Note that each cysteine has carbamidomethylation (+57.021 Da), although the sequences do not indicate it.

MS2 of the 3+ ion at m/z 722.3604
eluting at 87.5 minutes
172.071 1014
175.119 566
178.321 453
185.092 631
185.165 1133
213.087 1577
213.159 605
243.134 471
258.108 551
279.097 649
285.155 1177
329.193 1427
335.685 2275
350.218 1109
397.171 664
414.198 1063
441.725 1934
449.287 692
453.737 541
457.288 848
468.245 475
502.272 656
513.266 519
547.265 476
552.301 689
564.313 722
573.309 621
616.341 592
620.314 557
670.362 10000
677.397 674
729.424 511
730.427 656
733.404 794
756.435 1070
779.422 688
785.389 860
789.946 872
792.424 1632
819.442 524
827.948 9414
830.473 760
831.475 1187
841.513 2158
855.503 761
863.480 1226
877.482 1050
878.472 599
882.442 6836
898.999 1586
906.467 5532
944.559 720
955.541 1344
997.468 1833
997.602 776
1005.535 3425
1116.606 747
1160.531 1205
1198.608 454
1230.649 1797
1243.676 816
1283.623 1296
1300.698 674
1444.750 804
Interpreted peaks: 175.119 is y1 | 185.092 is int DP-CO | 185.165 is a2 | 213.087 is int DP | 213.159 is b2 | 279.097 is int YD | 335.685 is y6²⁺ | 350.218 is b3 | 441.725 is y8²⁺ | 449.287 is b4 | 453.737 is b8²⁺ | 502.272 is y4 | 564.313 is b5 | 573.309 is y5 | 670.362 is y6 | 677.397 is b6 | 785.389 is y7 | 792.424 is b7 | 878.472 is a8 | 882.442 is y8 | 906.467 is b8 | 997.468 is y9 | 1005.535 is b9 | 1160.531 is y10 | 1283.623 is b11
Ranking:
1. VLHVDLDNVYDPDPAQQAR (99%)
PTMs: none | Elemental formula: C94H145N27O32 | Monoisotopic mass: 2164.0549 Da | Precursor mass error: +2.1 ppm | Bonds covered: 15 of 18 | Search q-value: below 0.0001 | Precursor neutral mass: 2164.059 Da | Order not fixed by the main ion series: V1-L2, Q16-A18

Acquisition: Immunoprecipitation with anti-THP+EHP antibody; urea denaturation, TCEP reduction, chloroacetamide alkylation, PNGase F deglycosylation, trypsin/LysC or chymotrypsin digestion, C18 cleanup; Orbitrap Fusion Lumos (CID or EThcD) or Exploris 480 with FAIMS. Sample details: organism: Homo sapiens; method: Orbitrap Fusion Lumos, trypsin digest, EThcD. Enzyme used for proteolysis: trypsin. The fragments were produced by HCD.